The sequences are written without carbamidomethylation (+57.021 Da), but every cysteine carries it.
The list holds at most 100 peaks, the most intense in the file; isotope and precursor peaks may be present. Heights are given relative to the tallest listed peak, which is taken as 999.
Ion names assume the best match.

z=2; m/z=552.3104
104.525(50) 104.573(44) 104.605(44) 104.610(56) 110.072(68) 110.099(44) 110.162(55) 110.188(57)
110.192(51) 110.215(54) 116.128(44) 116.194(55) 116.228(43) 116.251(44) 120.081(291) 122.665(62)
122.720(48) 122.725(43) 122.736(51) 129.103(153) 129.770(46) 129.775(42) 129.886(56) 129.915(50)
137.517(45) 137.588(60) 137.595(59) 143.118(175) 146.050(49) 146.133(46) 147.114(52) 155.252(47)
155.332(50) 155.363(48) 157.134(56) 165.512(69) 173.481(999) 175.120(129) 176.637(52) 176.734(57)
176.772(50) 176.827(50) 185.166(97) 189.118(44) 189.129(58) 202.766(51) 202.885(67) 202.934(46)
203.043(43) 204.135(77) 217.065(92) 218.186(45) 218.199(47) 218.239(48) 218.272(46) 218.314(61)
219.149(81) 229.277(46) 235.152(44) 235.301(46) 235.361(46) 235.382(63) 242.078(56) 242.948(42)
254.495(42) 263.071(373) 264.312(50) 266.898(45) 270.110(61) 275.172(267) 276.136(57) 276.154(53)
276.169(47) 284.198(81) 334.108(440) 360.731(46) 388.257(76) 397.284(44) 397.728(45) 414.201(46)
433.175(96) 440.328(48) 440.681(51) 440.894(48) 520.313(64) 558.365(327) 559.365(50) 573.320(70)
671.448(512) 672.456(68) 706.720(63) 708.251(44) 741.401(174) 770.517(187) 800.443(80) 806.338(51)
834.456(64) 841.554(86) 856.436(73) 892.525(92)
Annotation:
129.10  y1-H2O
147.11  y1
204.14  y2
263.07  b2
270.11  b3-CH4SO
275.17  y3
284.20  int AVL
334.11  b3
388.26  y4
397.28  int LGLI
433.18  b4
520.31  prec-CH4SO²⁺
558.37  y6
559.37  y6+i
671.45  y7
672.46  y7+i
770.52  y8
841.55  y9
Best candidate: M[Oxidation]DAVLGLIAGK - 0.99
PTMs: oxidation on M1; Intensity explained: 34%; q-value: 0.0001; Protein: Uncharacterized protein (DVU_0851, Q72DS8); Protein positions: 11-21; Measured neutral mass: 1102.606 Da; Residues whose order the peaks leave open: M1-D2, G6-L7

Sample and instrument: The biological source of the sample is Nitratidesulfovibrio vulgaris str. Hildenborough. Recorded for this sample: strain: Hildenborough DSM 644; material: whole cell pellet; treatment: no sulfamethoxazole; dose: 0 µM; medium: hydrogen, acetate, sulfate; time: day 31, late stationary phase; extract: tryptic digest of crude extract. Digestion enzyme: trypsin. Instrument used: Orbitrap Fusion. Fragmentation used: HCD.